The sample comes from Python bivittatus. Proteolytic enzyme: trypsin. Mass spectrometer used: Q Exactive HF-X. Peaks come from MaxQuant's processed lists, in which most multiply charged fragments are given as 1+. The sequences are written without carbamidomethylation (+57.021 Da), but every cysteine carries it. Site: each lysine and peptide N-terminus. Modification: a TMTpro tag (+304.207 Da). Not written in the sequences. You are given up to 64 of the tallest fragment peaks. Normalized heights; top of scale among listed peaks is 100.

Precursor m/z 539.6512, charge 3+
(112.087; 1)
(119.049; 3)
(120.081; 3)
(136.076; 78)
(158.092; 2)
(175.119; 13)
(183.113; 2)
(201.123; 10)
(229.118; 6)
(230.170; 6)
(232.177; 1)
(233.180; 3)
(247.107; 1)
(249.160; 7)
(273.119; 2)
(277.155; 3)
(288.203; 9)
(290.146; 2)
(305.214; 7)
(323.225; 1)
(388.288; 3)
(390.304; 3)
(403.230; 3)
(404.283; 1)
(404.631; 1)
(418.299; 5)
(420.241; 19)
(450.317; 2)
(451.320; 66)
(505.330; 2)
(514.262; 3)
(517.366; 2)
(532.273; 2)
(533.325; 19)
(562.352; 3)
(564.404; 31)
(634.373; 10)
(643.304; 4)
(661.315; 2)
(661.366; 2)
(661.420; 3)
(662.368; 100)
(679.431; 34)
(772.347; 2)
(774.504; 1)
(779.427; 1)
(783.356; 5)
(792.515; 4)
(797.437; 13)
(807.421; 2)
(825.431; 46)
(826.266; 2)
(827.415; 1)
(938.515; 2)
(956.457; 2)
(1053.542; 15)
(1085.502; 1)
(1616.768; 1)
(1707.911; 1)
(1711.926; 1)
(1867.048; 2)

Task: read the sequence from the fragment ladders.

Precursor m/z 539.6512, charge 3+, neutral mass 1615.932 Da.

y ladder from the C-terminus, baseline water + proton = 19.018:
y1 451.320: +432.302 = K(+304.21)
y2 564.404: +113.084 = L/I
y3 679.431: +115.027 = D
y4 792.515: +113.084 = L/I
Taking the last y ion from MH+ leaves 824.42 = a stretch of undetermined residues

b series | from N-terminus | start H+ (1.007):
b1 420.241: +419.234 = D with the terminal +304.21
b2 533.325: +113.084 = L/I
b3 662.368: +129.043 = E
b4 825.431: +163.063 = Y
b5 938.515: +113.084 = L/I
b6 1053.542: +115.027 = D
What remains between the final b ion and the whole peptide (MH+, less water)? 545.39 = a gap (could be K(+304.21) + L/I, in either order)

The spectrum is assigned to DLEYLDLK, calculated mass 1615.932 Da. The steps do not tell L from I, so the letters chosen there are not shown by the ladders.

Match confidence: secure, 99%
Peak labels: {"451.32": "y1 +K", "564.40": "y2 +L", "679.43": "y3 +D", "792.52": "y4 +L", "420.24": "b1 +D", "533.33": "b2 +L", "662.37": "b3 +E", "825.43": "b4 +Y", "938.52": "b5 +L", "1053.54": "b6 +D", "661.42": "y3-H2O", "774.50": "y4-H2O", "807.42": "b4-H2O", "505.33": "a2", "634.37": "a3", "797.44": "a4", "201.12": "int(LD-CO)", "229.12": "int(LD)", "249.16": "int(YL-CO)", "277.16": "int(YL)", "136.08": "imm Y", "305.21": "intact tag"}